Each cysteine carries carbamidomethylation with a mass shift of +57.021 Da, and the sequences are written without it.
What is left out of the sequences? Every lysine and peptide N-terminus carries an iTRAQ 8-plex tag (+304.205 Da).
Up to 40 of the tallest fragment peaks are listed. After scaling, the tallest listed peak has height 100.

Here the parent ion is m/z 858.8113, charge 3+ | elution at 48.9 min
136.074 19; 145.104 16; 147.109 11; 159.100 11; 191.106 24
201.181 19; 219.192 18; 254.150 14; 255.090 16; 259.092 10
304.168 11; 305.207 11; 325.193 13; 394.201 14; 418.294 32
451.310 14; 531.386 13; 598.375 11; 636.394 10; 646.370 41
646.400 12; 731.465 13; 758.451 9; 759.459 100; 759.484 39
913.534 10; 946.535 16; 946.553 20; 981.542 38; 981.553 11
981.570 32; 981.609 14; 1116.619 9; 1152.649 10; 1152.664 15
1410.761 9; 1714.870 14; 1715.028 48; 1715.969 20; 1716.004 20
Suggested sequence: GGVGAIPGVASFYIPFTNAK
How sure: 90%
Formula: C107[13C]14H188N28[15N]2O31 | Matched intensity: 34% | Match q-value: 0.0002 | Observed mass: 2573.412 Da | Residues the ladder does not order: G1-A5, P7-G8, V9-I14, P15-T17, N18-A19
Assigned peaks:
759.459,b6
646.370,b5
981.570,y6
136.074,immonium Y
1152.664,b11-18
451.310,y1
731.465,a6
305.207,tag ion
913.534,b8
636.394,y3

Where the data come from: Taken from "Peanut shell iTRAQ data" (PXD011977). The sample material stems from Arachis hypogaea. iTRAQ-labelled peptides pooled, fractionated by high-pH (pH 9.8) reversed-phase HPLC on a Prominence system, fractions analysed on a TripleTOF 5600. Conditions of this sample: run type: fraction series; material: shell; extract: high-pH reversed-phase peptide fraction; itraq channels: mixed treatment conditions. The protein sample was treated with trypsin for digestion. Instrument = TripleTOF 5600.